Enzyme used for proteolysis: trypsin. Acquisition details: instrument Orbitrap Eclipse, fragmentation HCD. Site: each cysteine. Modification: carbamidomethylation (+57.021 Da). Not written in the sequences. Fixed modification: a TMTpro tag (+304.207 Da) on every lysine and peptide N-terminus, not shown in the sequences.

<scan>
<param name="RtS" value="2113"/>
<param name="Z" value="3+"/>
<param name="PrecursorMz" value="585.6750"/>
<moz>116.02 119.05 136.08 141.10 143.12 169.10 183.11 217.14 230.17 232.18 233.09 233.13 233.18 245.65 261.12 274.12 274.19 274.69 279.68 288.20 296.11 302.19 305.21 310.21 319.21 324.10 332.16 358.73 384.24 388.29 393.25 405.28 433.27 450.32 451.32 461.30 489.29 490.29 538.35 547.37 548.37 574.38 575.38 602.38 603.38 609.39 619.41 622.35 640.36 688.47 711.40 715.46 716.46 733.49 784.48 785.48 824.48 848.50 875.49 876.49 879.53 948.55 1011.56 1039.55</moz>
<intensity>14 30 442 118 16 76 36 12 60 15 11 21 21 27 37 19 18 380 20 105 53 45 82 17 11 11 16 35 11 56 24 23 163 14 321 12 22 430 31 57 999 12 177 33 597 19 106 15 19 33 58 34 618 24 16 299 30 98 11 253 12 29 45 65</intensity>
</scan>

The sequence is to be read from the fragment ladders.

At charge 3+, a precursor m/z of 585.6750 gives a neutral mass of 1754.003 Da.

y fragments, read from the C-terminus, starting with one water and one proton (19.018):
y1 451.32: +432.30 = K(+304.21)
y2 548.37: +97.05 = P
y3 619.41: +71.04 = A
y5 879.53: +260.12 = a gap that may be L/I + M(+15.99), or P + Y (this step gives no order)
Final y -> MH+: 875.48 = a stretch of undetermined residues

The b ions, taken from the N-terminus, build up from a proton (1.007):
b1 433.27: +432.26 = Q with the terminal +304.21
b2 490.29: +57.02 = G
b3 603.38: +113.09 = L/I
b4 716.46: +113.08 = L/I
b5 876.49: +160.03 = C(+57.02)
b6 1039.55: +163.06 = Y

b 1039.55 plus y 619.41 differs from the neutral mass plus two protons by 97.06 = P

Matched to QGILCYPAPK, 1754.005 Da calc. The steps do not tell L from I, so the letters chosen there are not shown by the ladders.

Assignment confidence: 99%
Explained peaks: 451.32 is y1; 548.37 is y2; 274.69 is y2++; 619.41 is y3; 310.21 is y3++; 358.73 is y4++; 879.53 is y5; 433.27 is b1; 490.29 is b2; 603.38 is b3; 716.46 is b4; 876.49 is b5; 1039.55 is b6; 405.28 is a1; 575.38 is a3; 688.47 is a4; 848.50 is a5; 1011.56 is a6; 141.10 is internal PA-CO; 169.10 is internal PA; 233.13 is internal YP-CO; 261.12 is internal YP; 274.12 is internal LC; 296.11 is internal CY-CO; 324.10 is internal CY; 332.16 is internal YPA; 136.08 is immonium Y; 305.21 is cleaved tag
Likely also present: YATALYSAASK [z=3] - 538.35 is y2; 609.39 is y3; 640.36 is b3; 711.40 is b4; 824.48 is b5